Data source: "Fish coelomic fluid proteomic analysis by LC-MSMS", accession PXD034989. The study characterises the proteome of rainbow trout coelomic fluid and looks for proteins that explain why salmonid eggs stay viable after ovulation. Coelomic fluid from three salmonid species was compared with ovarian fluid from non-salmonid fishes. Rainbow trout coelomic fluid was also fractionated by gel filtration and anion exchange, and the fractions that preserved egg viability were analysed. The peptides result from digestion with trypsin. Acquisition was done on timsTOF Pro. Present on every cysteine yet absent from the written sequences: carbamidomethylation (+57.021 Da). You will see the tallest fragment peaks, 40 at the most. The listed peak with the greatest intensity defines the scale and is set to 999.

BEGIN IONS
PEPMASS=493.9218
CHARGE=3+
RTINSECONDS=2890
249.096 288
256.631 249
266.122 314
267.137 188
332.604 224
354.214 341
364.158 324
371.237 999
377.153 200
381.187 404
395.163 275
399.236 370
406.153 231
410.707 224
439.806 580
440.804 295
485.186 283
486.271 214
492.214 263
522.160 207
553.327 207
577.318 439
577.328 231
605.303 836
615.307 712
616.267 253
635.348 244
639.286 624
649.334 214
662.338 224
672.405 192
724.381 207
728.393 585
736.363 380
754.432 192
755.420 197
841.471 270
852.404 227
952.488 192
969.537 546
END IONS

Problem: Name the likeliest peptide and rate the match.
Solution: FPEHQLLEDPVR (almost certain, 99%)

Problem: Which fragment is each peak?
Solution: 371.237 (y3), 605.303 (int. PEHQL), 615.307 (y5), 639.286 (b5), 728.393 (y6), 969.537 (y8), 354.214 (y3-NH3), 364.158 (int. PEH), 841.471 (y7), 486.271 (y4)

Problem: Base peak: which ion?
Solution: The ion y3 accounts for m/z 371.237: the last 3 residues (PVR), charge 1+.

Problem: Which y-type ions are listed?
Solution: y3, y4, y5, y6, y7 and y8.